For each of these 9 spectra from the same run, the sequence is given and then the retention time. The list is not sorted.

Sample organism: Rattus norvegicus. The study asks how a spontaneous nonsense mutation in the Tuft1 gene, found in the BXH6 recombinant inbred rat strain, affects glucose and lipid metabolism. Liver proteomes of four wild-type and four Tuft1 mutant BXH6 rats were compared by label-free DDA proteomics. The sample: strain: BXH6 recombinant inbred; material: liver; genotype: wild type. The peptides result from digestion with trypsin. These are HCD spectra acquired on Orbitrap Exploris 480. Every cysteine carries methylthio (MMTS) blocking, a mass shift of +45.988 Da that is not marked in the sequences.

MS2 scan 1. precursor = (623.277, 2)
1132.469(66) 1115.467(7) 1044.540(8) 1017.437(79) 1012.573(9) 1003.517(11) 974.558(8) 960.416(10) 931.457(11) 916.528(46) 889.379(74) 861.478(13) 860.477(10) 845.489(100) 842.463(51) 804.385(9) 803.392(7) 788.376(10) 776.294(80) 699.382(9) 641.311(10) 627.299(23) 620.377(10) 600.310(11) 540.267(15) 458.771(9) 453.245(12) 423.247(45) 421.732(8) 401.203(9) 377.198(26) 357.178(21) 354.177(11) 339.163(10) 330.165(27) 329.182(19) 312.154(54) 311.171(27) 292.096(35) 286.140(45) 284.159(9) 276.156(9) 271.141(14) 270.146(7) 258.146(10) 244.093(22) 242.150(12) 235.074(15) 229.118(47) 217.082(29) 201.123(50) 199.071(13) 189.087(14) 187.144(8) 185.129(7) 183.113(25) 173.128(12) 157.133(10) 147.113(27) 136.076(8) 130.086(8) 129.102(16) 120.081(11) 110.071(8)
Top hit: LDGALCSYTEK, very high
Annotation:
mz,ion
129.102,y1-H2O
130.086,y1-NH3
136.076,imm. Y
147.113,y1
157.133,int. AL-CO
185.129,int. AL
201.123,a2
229.118,b2
242.150,int. GAL
244.093,int. DGA
258.146,a3
276.156,y2
286.140,b3
329.182,a4
339.163,b4-H2O
357.178,b4
377.198,y3
540.267,y4
627.299,y5
776.294,y6
889.379,y7
960.416,y8
1017.437,y9
1132.469,y10
Eluted at 66.8 min

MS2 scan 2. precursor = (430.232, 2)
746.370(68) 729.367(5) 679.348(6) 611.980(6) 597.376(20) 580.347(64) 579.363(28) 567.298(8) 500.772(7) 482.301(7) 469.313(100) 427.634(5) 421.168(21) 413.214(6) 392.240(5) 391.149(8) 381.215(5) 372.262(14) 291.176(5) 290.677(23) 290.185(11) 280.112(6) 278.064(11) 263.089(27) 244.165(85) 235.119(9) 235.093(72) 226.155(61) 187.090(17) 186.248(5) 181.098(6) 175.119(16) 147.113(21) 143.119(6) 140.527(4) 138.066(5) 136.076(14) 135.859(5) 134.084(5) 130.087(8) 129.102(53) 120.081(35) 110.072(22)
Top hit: LCQPKPK, very high
Annotation:
mz,ion
129.102,y1-H2O
130.087,y1-NH3
147.113,y1
226.155,y2-H2O
235.093,a2
244.165,y2
263.089,b2
278.064,int. CQ
290.677,y5-NH3++
372.262,y3
391.149,b3
469.313,y4
580.347,y5-NH3
597.376,y5
746.370,y6
Eluted at 20.6 min

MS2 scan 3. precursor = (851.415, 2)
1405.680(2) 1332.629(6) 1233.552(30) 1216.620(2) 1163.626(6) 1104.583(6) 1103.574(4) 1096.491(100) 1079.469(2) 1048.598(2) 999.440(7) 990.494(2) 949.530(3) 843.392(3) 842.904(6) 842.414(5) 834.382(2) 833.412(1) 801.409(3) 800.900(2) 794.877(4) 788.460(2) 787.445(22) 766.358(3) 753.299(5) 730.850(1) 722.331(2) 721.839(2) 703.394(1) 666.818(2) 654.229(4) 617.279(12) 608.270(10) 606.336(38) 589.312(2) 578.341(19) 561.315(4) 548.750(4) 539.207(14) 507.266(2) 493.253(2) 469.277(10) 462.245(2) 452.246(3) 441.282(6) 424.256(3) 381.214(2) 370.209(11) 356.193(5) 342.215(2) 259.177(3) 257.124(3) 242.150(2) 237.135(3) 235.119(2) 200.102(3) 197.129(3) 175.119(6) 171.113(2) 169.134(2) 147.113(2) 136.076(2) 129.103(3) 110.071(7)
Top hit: LGAQVHPFVVDCSQR, very high
Annotation:
mz,ion
110.071,imm. H
171.113,b2
175.119,y1
200.102,int. AQ
235.119,int. HP
237.135,int. VH
242.150,b3
257.124,int. GAQ
342.215,a4
356.193,int. GAQV
370.209,b4
441.282,a5
452.246,b5-NH3
462.245,int. QVHP
469.277,b5
539.207,y4
548.750,y9++
578.341,a6
589.312,b6-NH3
606.336,b6
608.270,y10-H2O++
617.279,y10++
654.229,y5
666.818,y11++
703.394,b7
721.839,y12-H2O++
722.331,y12-NH3++
730.850,y12++
753.299,y6
766.358,y13++
794.877,y14++
842.414,parent-H2O++
842.904,parent-NH3++
949.530,b9
999.440,y8
1048.598,b10
1079.469,y9-NH3
1096.491,y9
1163.626,b11
1233.552,y10
1332.629,y11
Eluted at 70.0 min

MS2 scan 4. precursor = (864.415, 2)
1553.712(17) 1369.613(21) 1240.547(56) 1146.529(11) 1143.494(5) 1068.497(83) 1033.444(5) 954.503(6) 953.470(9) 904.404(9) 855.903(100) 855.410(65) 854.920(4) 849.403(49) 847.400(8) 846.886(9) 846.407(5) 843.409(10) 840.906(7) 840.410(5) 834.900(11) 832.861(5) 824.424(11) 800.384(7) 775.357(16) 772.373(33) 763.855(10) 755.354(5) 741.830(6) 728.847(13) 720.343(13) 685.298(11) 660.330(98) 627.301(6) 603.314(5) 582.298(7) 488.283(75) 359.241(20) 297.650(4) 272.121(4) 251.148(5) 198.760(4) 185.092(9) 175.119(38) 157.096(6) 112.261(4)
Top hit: SPSPGRLEEDGDELAR, very high
Annotation:
mz,ion
157.096,a2
175.119,y1
185.092,b2
272.121,b3
359.241,y3
488.283,y4
582.298,b6
603.314,y5
660.330,y6
685.298,b13++
720.343,y13-NH3++
728.847,y13++
763.855,y14-NH3++
772.373,y14++
775.357,y7
824.424,b8
855.410,parent-H2O++
855.903,parent-NH3++
904.404,y8
953.470,b9
1033.444,y9
1068.497,b10
1146.529,y10
1240.547,b12
1553.712,b15
Eluted at 42.2 min

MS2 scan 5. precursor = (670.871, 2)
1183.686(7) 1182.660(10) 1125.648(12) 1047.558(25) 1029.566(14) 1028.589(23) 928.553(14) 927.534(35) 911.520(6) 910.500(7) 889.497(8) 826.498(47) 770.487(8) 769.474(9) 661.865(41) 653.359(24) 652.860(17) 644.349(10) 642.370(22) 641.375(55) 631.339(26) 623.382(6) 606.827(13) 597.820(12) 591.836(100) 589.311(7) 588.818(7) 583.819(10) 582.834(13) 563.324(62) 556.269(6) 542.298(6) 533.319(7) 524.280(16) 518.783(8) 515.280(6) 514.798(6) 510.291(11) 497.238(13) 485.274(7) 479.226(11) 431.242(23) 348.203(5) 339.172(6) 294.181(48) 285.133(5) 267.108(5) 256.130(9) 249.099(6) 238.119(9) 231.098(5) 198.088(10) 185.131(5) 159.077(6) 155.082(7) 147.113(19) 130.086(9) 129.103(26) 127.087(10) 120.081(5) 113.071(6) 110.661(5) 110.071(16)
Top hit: GTGPTTGKPLHFK, very high
Annotation:
mz,ion
110.071,imm. H
120.081,imm. F
127.087,int. GP-CO
129.103,y1-H2O
130.086,y1-NH3
147.113,y1
155.082,int. GP
159.077,b2
198.088,b3-H2O
238.119,int. TGP-H2O
256.130,int. TGP
285.133,int. HF
294.181,y2
348.203,int. PLH
431.242,y3
485.274,int. PTTGK
497.238,b6-H2O
514.798,y9++
515.280,b11-H2O++
524.280,b11++
563.324,y10++
582.834,y11-H2O++
588.818,b12-H2O++
589.311,b12-NH3++
591.836,y11++
597.820,b12++
641.375,y5
642.370,y12++
661.865,parent-H2O++
769.474,y6
826.498,y7
910.500,b10
927.534,y8
1028.589,y9
1029.566,b11-H2O
1047.558,b11
1125.648,y10
1182.660,y11
Eluted at 25.2 min

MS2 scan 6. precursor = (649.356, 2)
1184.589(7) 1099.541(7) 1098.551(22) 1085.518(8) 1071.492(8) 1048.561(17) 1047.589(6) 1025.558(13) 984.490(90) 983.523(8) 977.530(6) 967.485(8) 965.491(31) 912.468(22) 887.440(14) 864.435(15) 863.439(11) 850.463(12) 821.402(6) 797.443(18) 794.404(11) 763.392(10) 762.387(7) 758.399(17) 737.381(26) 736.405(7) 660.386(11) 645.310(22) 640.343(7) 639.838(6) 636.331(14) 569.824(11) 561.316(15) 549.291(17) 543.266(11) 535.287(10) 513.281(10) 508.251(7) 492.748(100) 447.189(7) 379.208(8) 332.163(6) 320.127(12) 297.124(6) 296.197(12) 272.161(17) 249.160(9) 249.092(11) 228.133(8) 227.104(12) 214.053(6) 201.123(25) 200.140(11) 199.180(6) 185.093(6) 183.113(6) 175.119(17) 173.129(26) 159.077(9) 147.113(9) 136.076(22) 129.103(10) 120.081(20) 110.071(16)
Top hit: LSLPEIHEGFR, high
Annotation:
mz,ion
110.071,imm. H
120.081,imm. F
173.129,a2
175.119,y1
183.113,b2-H2O
201.123,b2
227.104,int. PE
296.197,b3-H2O
379.208,y3
492.748,y8++
508.251,y4
549.291,y9++
640.343,parent-H2O++
645.310,y5
758.399,y6
887.440,y7
984.490,y8
Eluted at 68.3 min

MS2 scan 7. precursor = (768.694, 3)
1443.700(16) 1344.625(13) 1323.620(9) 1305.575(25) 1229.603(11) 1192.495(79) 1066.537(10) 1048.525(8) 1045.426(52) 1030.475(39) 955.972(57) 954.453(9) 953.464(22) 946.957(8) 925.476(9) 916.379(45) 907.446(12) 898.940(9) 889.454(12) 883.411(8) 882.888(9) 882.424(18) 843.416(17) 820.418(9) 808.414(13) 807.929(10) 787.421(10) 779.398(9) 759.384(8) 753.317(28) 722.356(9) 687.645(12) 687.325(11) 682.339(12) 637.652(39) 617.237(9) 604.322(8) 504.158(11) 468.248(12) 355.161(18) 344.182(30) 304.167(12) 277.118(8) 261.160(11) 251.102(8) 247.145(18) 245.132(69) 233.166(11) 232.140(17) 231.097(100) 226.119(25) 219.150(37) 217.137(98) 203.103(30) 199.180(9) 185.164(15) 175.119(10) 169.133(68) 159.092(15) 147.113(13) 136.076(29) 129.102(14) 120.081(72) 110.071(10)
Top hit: LMCPQEIVDYIADKKDVYD, very high
Annotation:
mz,ion
136.076,imm. Y
217.137,a2
245.132,b2
355.161,int. PQE
468.248,int. PQEI
504.158,int. CPQE
637.652,y16+++
682.339,int. PQEIVD
722.356,y12++
843.416,y14++
882.424,y7
898.940,y15-NH3++
907.446,y15++
946.957,y16-H2O++
953.464,y8
955.972,y16++
1030.475,y17++
1048.525,y9-H2O
1066.537,y9
1229.603,y10
1344.625,y11
1443.700,y12
Eluted at 113.5 min

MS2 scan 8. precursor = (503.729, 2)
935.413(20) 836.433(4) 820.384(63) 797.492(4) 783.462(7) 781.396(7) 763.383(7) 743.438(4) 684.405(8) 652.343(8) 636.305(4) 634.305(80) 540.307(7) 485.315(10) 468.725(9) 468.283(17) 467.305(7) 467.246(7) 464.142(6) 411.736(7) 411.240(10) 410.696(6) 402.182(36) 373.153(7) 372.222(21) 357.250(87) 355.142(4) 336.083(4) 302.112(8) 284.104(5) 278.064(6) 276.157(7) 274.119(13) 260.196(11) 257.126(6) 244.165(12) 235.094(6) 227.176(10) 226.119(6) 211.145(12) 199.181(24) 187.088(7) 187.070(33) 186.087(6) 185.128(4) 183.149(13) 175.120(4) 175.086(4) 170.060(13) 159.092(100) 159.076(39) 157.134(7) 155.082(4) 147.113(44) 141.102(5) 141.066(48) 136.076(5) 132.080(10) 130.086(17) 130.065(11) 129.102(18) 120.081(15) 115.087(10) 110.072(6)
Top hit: ADWCQPLK, very high
Annotation:
mz,ion
129.102,y1-H2O
130.086,y1-NH3
147.113,y1
159.076,a2
159.092,imm. W
183.149,int. PL-CO
187.070,b2
211.145,int. PL
226.119,int. QP
260.196,y2
274.119,int. DW-CO
278.064,int. CQ
302.112,int. DW
336.083,int. WC
355.142,b3-H2O
357.250,y3
373.153,b3
402.182,y6-NH3++
410.696,y6++
464.142,int. WCQ
468.283,y4-NH3
634.305,y5
820.384,y6
935.413,y7
Eluted at 74.5 min

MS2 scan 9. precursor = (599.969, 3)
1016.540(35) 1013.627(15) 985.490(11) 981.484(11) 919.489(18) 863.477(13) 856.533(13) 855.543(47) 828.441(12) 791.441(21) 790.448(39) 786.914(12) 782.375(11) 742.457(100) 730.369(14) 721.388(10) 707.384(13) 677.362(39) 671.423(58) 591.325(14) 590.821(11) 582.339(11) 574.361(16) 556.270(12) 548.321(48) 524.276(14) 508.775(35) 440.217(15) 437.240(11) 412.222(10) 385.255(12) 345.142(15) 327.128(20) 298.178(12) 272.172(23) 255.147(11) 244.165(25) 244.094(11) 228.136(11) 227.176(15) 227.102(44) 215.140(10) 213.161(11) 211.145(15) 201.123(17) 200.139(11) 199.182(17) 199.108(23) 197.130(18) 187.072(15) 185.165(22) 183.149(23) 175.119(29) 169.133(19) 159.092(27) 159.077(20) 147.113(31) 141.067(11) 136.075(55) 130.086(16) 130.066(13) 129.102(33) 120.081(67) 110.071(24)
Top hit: EEPEPLSPELEYIPR, very high
Annotation:
mz,ion
136.075,imm. Y
175.119,y1
255.147,y2-NH3
272.172,y2
298.178,int. PLS
385.255,y3
437.240,int. PEPL
508.775,y8++
524.276,int. PEPLS
548.321,y4
677.362,y5
790.448,y6
919.489,y7
1016.540,y8
Eluted at 91.5 min